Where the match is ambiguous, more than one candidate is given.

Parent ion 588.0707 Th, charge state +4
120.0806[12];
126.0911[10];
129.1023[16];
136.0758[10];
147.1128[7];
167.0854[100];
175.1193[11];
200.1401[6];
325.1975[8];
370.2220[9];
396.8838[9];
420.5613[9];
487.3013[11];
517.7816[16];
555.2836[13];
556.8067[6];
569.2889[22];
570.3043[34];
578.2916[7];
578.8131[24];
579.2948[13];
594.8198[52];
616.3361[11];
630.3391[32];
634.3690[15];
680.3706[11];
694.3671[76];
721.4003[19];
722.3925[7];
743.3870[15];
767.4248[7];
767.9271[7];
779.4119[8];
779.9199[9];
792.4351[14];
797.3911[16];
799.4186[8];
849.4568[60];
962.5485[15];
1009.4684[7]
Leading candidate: RRQHLGATGGPGAQLGASFLQAR
Chance of being right: 90%
Alternatives: none
Formula: C100H165N37O29
Error: -1.6 ppm
Source protein: Ceroid-lipofuscinosis neuronal protein 6 (CLN6, Q9NWW5)
Location: 6-28
Taxon: Homo sapiens
Observed mass: 2348.254 Da
Order taken from the database: R1-G10, P11-G12, L20-A22
Assigned peaks: 175.1193 is y1, 487.3013 is y4, 634.3690 is y5, 721.4003 is y6, 792.4351 is y7, 849.4568 is y8, 962.5485 is y9, 517.7816 is b10++, 594.8198 is b12++, 396.8838 is b12+++, 630.3391 is b13++, 420.5613 is b13+++, 694.3671 is b14++, 779.4119 is b16++, 120.0806 is imm F, 779.9199 is b16++ 13C

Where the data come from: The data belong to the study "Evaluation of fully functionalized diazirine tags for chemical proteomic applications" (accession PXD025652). Derived from Homo sapiens. Proteins were cut into peptides with trypsin. Acquisition: HCD on Orbitrap Fusion Lumos.